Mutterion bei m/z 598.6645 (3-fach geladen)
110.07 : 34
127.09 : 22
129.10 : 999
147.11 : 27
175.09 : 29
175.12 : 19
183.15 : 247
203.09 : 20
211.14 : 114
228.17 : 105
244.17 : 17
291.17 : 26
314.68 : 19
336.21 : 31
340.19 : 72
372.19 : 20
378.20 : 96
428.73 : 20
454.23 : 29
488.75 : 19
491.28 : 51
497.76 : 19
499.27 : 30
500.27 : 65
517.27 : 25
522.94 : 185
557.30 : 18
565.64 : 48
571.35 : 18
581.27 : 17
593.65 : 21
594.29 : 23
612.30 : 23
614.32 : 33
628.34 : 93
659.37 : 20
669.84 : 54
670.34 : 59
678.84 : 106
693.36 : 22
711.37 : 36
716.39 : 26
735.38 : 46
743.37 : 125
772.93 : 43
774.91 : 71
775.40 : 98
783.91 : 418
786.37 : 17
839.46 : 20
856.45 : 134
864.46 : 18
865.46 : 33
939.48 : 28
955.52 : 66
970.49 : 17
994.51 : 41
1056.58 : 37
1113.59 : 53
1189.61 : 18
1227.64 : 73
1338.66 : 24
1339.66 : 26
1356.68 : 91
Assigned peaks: 147.11 y1 | 291.17 y3 | 378.20 y4 | 491.28 y5 | 628.34 y6 | 314.68 y6^2 | 743.37 y7 | 372.19 y7^2 | 856.45 y8 | 428.73 y8^2 | 955.52 y9 | 1056.58 y10 | 1113.59 y11 | 557.30 y11^2 | 1227.64 y12 | 614.32 y12^2 | 1356.68 y13 | 678.84 y13^2 | 735.38 y14^2 | 783.91 y15^2 | 522.94 y15^3 | 565.64 y16^3 | 228.17 b2 | 839.46 b8 | 129.10 y1-H2O | 1338.66 y13-H2O | 1339.66 y13-NH3 | 669.84 y13-H2O^2 | 670.34 y13-NH3^2 | 774.91 y15-H2O^2 | 775.40 y15-NH3^2 | 211.14 b2-NH3 | 340.19 PIE internal | 454.23 PIEN internal | 612.30 PIENGT internal | 110.07 imm. H
Possible sequences:
1. VKPIENGTVIDHISGSK [0.99]
PTMs: none | Chemical formula: C78H132N22O26 | Monoisotopic mass: 1792.9683 Da | Backbone bonds with an ion: 15 of 16 | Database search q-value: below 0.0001 | Source protein: Aspartate carbamoyltransferase regulatory chain (pyrI, Q6LY87) | Species: Methanococcus maripaludis | Observed mass: 1792.972 Da | Stretches of unproven order: G15-S16

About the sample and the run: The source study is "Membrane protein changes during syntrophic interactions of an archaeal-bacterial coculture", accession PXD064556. Organisms in this study: Nitratidesulfovibrio vulgaris str. Hildenborough and Methanococcus maripaludis S2. Sample conditions: treatment: monoculture; material: whole cells; medium: CCMA medium, anaerobic, 37 °C; time: stationary phase. Cleavage enzyme: trypsin. Acquired on Orbitrap Exploris 480 with HCD.